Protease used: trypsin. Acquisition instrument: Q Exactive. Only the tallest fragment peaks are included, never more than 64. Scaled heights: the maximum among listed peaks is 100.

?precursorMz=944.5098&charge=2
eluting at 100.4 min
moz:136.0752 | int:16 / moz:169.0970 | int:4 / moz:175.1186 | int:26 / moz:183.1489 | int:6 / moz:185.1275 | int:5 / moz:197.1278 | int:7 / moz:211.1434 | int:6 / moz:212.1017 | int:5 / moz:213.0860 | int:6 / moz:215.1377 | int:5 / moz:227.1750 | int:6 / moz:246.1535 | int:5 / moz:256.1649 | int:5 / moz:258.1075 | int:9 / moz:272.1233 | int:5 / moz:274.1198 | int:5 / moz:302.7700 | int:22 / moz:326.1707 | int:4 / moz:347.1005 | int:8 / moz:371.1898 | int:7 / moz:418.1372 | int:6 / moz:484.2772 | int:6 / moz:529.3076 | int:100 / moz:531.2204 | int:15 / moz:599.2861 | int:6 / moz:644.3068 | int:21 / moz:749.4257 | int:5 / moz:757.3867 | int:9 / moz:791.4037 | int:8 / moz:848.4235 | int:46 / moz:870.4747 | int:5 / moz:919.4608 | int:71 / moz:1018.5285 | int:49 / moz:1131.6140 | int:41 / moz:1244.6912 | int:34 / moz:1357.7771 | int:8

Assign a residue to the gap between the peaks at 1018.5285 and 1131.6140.
With a residue mass of 113.0841, leucine or isoleucine (L/I) matches the gap of 113.0855.

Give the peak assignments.
175.1186 y_1 +R; 246.1535 y_2 +A; 529.3076 y_5 +PVS; 791.4037 y_7 +FD; 848.4235 y_8 +G; 919.4608 y_9 +A; 1018.5285 y_10 +V; 1131.6140 y_11 +L; 1357.7771 y_13 +LL; 274.1198 b_2 +LC(+57.02); 531.2204 b_5 +DAA; 644.3068 b_6 +L; 757.3867 b_7 +L; 870.4747 b_8 +L; 185.1275 internal-AL; 197.1278 internal-PV; 213.0860 internal-DP; 227.1750 internal-LL; 256.1649 internal-AAL; 258.1075 internal-DAA; 347.1005 internal-C(+57.02)DA; 371.1898 internal-DAAL; 418.1372 internal-C(+57.02)DAA

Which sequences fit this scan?
LC(+57.02)DAALLLVAGFDPVSAR (0.99)

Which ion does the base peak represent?
The peak at m/z 529.3076 is the ion y_5, which here means the last 5 residues (PVSAR), charge 1+.

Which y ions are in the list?
y1, y2, y5, y7, y8, y9, y10, y11 and y13.

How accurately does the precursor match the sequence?
Calculation gives m/z 944.5035, hence an error of +6.7 ppm.

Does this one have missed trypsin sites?
Missed cleavages: none.